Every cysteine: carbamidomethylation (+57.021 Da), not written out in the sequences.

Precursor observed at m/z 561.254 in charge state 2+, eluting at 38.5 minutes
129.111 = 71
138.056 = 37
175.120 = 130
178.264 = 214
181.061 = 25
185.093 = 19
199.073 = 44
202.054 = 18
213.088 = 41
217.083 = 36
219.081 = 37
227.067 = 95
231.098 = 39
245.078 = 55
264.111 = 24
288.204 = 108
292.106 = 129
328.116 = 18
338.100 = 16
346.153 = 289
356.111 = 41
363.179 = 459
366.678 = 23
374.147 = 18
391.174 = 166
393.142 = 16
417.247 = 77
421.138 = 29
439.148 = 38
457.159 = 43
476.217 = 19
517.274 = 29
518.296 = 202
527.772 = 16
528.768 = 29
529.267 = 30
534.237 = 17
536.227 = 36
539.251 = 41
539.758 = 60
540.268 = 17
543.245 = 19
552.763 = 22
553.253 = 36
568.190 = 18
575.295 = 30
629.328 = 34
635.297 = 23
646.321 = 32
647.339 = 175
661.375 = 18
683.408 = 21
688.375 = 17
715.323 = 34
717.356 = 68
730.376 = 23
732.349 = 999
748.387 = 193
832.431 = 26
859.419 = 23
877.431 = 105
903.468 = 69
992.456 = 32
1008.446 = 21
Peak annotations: {"y1 +R": 175.120, "y2 +I": 288.204, "y3 +E": 417.247, "y4 +T": 518.296, "y5 +E": 647.339, "y6 +T": 748.387, "y7 +E": 877.431, "y8 +D": 992.456, "b2 +ED": 245.078, "y5-H2O": 629.328, "y6-H2O": 730.376, "y7-H2O": 859.419, "b2-H2O": 227.067, "b3-H2O": 356.111, "b4-H2O": 457.159, "a2": 217.083}
Candidate: EDETETEIR
Probability: 99%
Mods: none
Monoisotopic mass: 1120.4884 Da
Share of listed intensity explained: 28%
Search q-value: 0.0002
Protein: Hypothetical conserved protein (RHE_CH04059, Q2K2Y3)
Position in protein: 139-147
Species: Rhizobium etli
Observed mass: 1120.493 Da

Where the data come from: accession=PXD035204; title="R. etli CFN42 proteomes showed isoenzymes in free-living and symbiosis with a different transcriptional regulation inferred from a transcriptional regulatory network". Origin (species): Rhizobium etli CFN 42. Recorded for this sample: strain: CFN42; material: bacteroids from root nodules; setting: symbiosis with Phaseolus vulgaris; time: 18 days post-inoculation. Proteolysis: trypsin. MS2 spectra: HCD, acquired on LTQ.